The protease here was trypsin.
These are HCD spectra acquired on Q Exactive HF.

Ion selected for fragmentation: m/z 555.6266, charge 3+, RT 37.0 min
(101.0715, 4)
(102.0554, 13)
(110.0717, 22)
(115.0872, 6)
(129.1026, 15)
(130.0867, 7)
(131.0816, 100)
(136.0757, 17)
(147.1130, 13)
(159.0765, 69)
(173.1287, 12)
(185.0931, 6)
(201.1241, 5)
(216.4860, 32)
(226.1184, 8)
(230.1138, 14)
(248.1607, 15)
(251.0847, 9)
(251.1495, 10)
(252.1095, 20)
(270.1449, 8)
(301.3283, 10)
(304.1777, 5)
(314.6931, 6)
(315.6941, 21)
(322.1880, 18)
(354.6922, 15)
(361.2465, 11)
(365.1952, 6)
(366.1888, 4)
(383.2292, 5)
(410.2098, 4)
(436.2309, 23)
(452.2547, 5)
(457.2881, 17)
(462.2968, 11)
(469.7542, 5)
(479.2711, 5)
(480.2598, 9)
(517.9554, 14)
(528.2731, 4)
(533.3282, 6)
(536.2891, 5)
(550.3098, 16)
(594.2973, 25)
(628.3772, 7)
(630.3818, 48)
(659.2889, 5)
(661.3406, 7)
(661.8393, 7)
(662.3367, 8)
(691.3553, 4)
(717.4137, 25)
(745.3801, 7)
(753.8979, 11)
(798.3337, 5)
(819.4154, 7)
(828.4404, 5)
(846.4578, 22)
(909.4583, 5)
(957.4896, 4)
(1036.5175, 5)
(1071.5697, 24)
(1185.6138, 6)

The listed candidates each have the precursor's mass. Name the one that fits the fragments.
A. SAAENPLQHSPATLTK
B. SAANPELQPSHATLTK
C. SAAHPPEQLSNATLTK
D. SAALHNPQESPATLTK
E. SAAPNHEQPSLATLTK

D, SAALHNPQESPATLTK. Series b and y, matched ions: 11 for A, 8 for B, 8 for C, 21 for D and 8 for E.

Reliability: 99%
Peaks accounted for: immonium Q (101.0715), immonium E (102.0554), immonium H (110.0717), y1-H2O (129.1026), y1-NH3 (130.0867), a2 (131.0816), y1 (147.1130), b2 (159.0765), internal-SP (185.0931), internal-PQ (226.1184), b3 (230.1138), y2 (248.1607), internal-LH (251.1495), internal-HN (252.1095), internal-PAT (270.1449), y6^2+ (315.6941), internal-ALH (322.1880), y3 (361.2465), internal-LHN (365.1952), internal-PATL (383.2292), b8^2+ (410.2098), internal-ALHN (436.2309), y4 (462.2968), b5 (480.2598), y5 (533.3282), y10^2+ (536.2891), b6 (594.2973), y6 (630.3818), y12^2+ (661.8393), y12^2+ isotope (662.3367), b7 (691.3553), y7 (717.4137), y14-NH3^2+ (745.3801), y14^2+ (753.8979), b8 (819.4154), y8-H2O (828.4404), y8 (846.4578), y9-NH3 (957.4896), y10 (1071.5697), y11 (1185.6138)